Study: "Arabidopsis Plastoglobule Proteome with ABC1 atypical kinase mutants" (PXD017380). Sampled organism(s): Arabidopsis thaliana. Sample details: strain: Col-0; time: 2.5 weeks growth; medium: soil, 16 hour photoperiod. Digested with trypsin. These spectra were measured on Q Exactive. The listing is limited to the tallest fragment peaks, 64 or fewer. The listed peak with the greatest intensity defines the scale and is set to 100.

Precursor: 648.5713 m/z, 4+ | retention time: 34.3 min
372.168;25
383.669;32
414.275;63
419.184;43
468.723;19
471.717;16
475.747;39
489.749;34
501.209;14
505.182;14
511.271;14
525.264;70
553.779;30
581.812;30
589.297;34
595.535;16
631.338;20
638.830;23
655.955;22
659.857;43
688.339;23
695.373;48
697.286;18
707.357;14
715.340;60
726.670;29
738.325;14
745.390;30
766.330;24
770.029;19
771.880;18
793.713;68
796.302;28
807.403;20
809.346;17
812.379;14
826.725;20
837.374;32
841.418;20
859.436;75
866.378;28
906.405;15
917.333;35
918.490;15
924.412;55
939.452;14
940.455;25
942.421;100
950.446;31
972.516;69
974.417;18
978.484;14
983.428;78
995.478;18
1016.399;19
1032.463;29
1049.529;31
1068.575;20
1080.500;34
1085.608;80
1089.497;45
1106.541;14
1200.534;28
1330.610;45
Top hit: LVAYHEAGHALVGALM(+15.99)PEYDPVAK and an aluminium ion in place of three protons (+23.958 Da), position not fixed by the fragments [strong]
Assignments: 372.168: internal AYH, 414.275: y(4), 471.717: y(8)²⁺, 489.749: b(9)²⁺, 525.264: b(10)²⁺, 581.812: b(11)²⁺, 595.535: y(22)⁴⁺, 631.338: b(12)²⁺, 659.857: b(13)²⁺, 688.339: b(19)³⁺, 695.373: b(14)²⁺, 715.340: y(13)²⁺, 726.670: b(20)³⁺, 770.029: y(21)³⁺, 771.880: y(14)²⁺, 793.713: y(22)³⁺, 807.403: y(15)²⁺, 826.725: y(23)³⁺, 841.418: b(8), 924.412: y(8)-H2O, 942.421: y(8), 950.446: b(18)²⁺, 978.484: b(9), 995.478: y(19)-H2O²⁺, 1049.529: b(10), 1080.500: b(20)-H2O²⁺, 1089.497: b(20)²⁺, 1330.610: y(12)